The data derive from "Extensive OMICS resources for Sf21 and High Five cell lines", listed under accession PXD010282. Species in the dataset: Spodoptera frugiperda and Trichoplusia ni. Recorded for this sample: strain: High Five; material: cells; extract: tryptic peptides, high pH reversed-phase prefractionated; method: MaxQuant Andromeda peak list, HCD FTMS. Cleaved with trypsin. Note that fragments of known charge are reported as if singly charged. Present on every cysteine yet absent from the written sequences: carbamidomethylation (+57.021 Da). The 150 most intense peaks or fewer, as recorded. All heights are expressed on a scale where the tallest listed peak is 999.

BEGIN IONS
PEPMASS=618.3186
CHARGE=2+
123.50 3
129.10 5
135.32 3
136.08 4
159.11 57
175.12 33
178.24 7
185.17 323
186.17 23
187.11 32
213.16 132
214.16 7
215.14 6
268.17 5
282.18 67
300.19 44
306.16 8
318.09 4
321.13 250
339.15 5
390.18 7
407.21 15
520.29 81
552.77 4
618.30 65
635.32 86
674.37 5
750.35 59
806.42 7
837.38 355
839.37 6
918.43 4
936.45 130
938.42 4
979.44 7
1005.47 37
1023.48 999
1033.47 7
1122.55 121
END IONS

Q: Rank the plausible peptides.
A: IVSVSDDLTMR [0.99]

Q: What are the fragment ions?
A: 159.11 (int VS-CO); 175.12 (y1); 185.17 (a2); 186.17 (a2 M+1); 187.11 (int VS); 213.16 (b2); 214.16 (b2 M+1); 215.14 (int LT); 282.18 (b3-H2O); 300.19 (b3); 306.16 (y2); 390.18 (y3-NH3); 407.21 (y3); 520.29 (y4); 552.77 (y10-H2O++); 635.32 (y5); 750.35 (y6); 837.38 (y7); 918.43 (y8-H2O); 936.45 (y8); 1005.47 (y9-H2O); 1023.48 (y9); 1122.55 (y10)

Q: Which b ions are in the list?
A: b2 and b3.

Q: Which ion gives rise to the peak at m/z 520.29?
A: At m/z 520.29: y4, corresponding to the last 4 residues (LTMR), charge 1+.

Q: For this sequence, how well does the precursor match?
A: Calculated m/z 618.3186 implies an error of -0.1 ppm.

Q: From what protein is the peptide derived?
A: Serine-threonine kinase receptor-associated protein (LOC118264082, A0A2H1VA67, Spodoptera frugiperda), residues 159 to 169 (shared; other genes: 1).